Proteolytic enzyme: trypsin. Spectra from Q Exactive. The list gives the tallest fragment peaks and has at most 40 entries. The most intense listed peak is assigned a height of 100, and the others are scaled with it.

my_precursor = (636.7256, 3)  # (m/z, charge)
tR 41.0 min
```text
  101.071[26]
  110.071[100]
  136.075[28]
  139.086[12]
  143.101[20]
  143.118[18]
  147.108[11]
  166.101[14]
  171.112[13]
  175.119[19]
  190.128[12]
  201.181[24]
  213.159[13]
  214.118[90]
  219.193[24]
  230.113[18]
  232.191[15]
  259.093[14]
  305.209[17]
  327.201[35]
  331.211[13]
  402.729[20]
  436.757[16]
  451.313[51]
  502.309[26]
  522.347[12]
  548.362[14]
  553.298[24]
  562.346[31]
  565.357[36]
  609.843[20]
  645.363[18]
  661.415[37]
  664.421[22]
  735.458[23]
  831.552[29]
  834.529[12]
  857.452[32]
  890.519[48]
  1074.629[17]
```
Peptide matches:
- [iTRAQ8plex]-SLGVTQLAVAVNK[iTRAQ8plex] (prob. 99%)
Monoisotopic mass: 1907.1665 Da; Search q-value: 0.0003; Observed mass: 1907.155 Da; Order taken from the database: S1-G3, T5-Q6, L7-A8
Ions assigned: 451.31 -> y1, 890.52 -> b6, 661.42 -> b4, 565.36 -> y2, 562.35 -> b3, 101.07 -> imm Q, 735.46 -> y4, 664.42 -> y3, 305.21 -> tag ion, 1074.63 -> b8, 834.53 -> y5